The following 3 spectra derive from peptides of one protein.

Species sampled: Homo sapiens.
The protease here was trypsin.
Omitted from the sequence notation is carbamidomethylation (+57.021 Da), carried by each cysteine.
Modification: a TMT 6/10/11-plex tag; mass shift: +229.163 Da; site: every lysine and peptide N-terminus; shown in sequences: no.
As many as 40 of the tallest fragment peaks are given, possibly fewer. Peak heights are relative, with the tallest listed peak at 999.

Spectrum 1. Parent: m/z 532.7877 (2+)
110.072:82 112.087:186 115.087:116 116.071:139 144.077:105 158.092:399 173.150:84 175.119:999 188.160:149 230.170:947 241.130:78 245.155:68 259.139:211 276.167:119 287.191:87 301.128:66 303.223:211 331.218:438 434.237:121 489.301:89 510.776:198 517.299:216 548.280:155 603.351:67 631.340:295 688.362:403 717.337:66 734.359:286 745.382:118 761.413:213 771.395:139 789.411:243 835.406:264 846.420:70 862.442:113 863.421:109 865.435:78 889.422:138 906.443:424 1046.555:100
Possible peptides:
1. TWNGTTR, probability 99%
Matched peaks:
ion	m/z
y1	175.119
y2	276.167
y4	434.237
y5	548.280
y6	734.359
b1	331.218
b2	517.299
b3	631.340
b4	688.362
b5	789.411
y1-NH3	158.092
y2-NH3	259.139
y6-NH3	717.337
b5-H2O	771.395
a1	303.223
a2	489.301
a3	603.351
a5	761.413
WN internal	301.128
immonium R-NH3	112.087
whole tag	230.170

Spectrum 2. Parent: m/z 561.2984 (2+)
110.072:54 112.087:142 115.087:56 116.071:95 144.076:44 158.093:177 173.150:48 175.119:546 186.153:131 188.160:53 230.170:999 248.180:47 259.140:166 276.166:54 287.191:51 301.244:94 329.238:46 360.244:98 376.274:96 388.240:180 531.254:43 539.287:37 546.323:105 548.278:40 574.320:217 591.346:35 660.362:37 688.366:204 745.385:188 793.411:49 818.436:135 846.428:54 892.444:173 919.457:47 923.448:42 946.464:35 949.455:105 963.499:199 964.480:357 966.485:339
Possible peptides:
1. GTWNGTTR, probability 99%
Matched peaks:
ion	m/z
y1	175.119
y2	276.166
y5	548.278
b1	287.191
b2	388.240
b3	574.320
b4	688.366
b5	745.385
b6	846.428
y1-NH3	158.093
y2-NH3	259.140
y5-NH3	531.254
a2	360.244
a3	546.323
a4	660.362
a6	818.436
immonium R-NH3	112.087
whole tag	230.170

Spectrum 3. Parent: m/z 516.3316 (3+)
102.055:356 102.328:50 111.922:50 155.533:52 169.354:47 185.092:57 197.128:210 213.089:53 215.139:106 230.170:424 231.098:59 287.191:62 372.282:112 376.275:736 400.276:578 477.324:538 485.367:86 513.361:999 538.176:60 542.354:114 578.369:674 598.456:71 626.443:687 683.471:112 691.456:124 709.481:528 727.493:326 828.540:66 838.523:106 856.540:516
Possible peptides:
1. GILLTELTTK, probability 99%
Matched peaks:
ion	m/z
y1	376.275
y2	477.324
y3	578.369
y4	691.456
b1	287.191
b2	400.276
b3	513.361
b4	626.443
b5	727.493
b6	856.540
b5-H2O	709.481
b6-H2O	838.523
a2	372.282
a3	485.367
a6	828.540
LT-H2O internal	197.128
TE-H2O internal	213.089
LT internal	215.139
TE internal	231.098
immonium E	102.055
whole tag	230.170

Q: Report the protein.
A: Proto-oncogene tyrosine-protein kinase Src (SRC, P12931).

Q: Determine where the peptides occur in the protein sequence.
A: GTWNGTTR (287-294), TWNGTTR (288-294), GILLTELTTK (452-461).

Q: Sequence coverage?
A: The sequence coverage is 18 of 536 residues, equal to 3%.